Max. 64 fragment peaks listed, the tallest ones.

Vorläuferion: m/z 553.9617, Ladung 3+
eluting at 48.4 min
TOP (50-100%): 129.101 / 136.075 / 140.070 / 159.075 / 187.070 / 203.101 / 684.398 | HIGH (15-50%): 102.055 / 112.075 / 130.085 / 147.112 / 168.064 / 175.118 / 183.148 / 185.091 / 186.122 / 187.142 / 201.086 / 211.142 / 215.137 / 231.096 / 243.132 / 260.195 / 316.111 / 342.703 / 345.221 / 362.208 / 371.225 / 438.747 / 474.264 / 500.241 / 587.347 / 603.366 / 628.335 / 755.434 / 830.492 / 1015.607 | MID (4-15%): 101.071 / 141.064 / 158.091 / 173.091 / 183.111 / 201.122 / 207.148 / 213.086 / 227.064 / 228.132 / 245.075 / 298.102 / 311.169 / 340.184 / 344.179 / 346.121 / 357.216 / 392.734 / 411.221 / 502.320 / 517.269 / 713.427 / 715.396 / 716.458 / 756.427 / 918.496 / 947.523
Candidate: TEDAEVGKNLTLELK (confidence 99%)
Modifications: none
Formula: C71H122N18O27
Precursor mass error: -5.7 ppm
Intensity explained: 35%
Bond coverage: 8 of 14
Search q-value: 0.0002
Protein: Small ribosomal subunit protein uS8 (rpsH, P49399)
Position in protein: 51-65
Protein's organism: Streptomyces coelicolor
Observed mass: 1658.863 Da
Order not fixed by the main ion series: T1-E2, A4-V6, G7-K8, N9-L10, L12-E13
What each peak is:
- imm(E), 102.06
- y1-H2O, 129.10
- y1-NH3, 130.09
- y1, 147.11
- a2, 203.10
- b2-H2O, 213.09
- b2, 231.10
- y2, 260.20
- int EDA-H2O, 298.10
- int EDA, 316.11
- int TLE, 344.18
- b3, 346.12
- y3-H2O, 371.23
- y4, 502.32
- y5, 603.37
- y13²⁺, 715.40
- y7, 830.49
- y9, 1015.61
Apparently also in the isolation window: IDRDKLYAPLEAVR, charge 3, m/z 553.64; its peaks: y1 175.12, y3 345.22, y4 474.26, b4 500.24, y5 587.35, b5 628.34, y6 684.40, y7 755.43, y8 918.50

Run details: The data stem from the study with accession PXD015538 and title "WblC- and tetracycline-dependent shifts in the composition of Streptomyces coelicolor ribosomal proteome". The sample under study is from Streptomyces coelicolor A3(2). Sample conditions: strain: A3(2); material: 70S ribosome fraction; genotype: wild type; treatment: untreated. Digestion was done with trypsin. The peptide ions were fragmented by HCD; the mass spectrometer was Q Exactive.